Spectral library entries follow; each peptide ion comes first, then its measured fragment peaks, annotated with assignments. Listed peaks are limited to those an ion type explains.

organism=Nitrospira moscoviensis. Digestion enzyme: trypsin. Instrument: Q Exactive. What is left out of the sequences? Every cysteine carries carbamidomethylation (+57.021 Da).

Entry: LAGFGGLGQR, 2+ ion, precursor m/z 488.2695
mz=84.0447 int=5 = immonium Q-NH3
mz=86.0966 int=100 = immonium L/I
mz=112.0869 int=3 = immonium R-NH3
mz=120.0805 int=20 = immonium F
mz=157.1328 int=34 = a2
mz=158.0914 int=3 = y1-NH3
mz=175.1175 int=14 = y1
mz=177.1011 int=12 = internal GF-CO
mz=185.1274 int=26 = b2
mz=205.0961 int=3 = internal GF
mz=242.1490 int=11 = b3
mz=262.1159 int=3 = internal GFG
mz=343.1757 int=3 = y3-NH3
mz=360.1978 int=4 = y3
mz=530.2985 int=6 = y5
mz=587.3247 int=37 = y6
mz=734.3885 int=6 = y7
mz=791.4111 int=30 = y8
mz=862.4482 int=13 = y9
Match confidence: 0.99

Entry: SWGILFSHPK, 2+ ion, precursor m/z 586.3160
mz=84.0810 int=10 = immonium K-NH3
mz=86.0967 int=56 = immonium L/I
mz=110.0710 int=31 = immonium H
mz=120.0806 int=14 = immonium F
mz=129.1020 int=12 = y1-H2O
mz=147.1124 int=8 = y1
mz=159.0912 int=15 = immonium W
mz=226.1541 int=8 = y2-H2O
mz=244.1644 int=45 = y2
mz=246.1223 int=100 = a2
mz=274.1174 int=52 = b2
mz=331.1385 int=43 = b3
mz=354.1535 int=6 = internal FSH-H2O
mz=363.2101 int=7 = y3-H2O
mz=372.1657 int=10 = internal FSH
mz=381.2230 int=10 = y3
mz=468.2505 int=11 = y4
mz=485.2490 int=9 = internal LFSH
mz=615.3193 int=16 = y5
mz=728.4041 int=31 = y6
mz=898.5062 int=34 = y8
Match confidence: 0.99